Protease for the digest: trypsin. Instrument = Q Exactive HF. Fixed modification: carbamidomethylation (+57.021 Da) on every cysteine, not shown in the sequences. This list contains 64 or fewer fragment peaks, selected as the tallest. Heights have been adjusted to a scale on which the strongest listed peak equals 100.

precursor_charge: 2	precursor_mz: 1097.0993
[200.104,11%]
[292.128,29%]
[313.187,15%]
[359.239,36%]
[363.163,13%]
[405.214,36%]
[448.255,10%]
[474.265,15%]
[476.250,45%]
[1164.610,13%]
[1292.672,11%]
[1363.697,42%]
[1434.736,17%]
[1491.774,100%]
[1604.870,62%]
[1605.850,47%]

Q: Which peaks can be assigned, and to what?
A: y3 359.239, y4 474.265, y10 1164.610, y11 1292.672, y12 1363.697, y13 1434.736, y14 1491.774, y15 1604.870, b3 405.214, b4 476.250, a4 448.255, internal QA 200.104, internal YQ 292.128, internal QAI 313.187, internal YQA 363.163

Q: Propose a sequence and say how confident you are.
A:
  IYQAILGAAQTVYVLDDALR, probability 99%

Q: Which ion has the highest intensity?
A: Ion y14 is the peak at m/z 1491.774: the last 14 residues (GAAQTVYVLDDALR), charge 1+.

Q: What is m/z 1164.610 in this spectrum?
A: Ion: y10. m/z: 1164.610. Corresponds to the last 10 residues (TVYVLDDALR), charge 1+.

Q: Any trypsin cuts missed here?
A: Zero missed sites.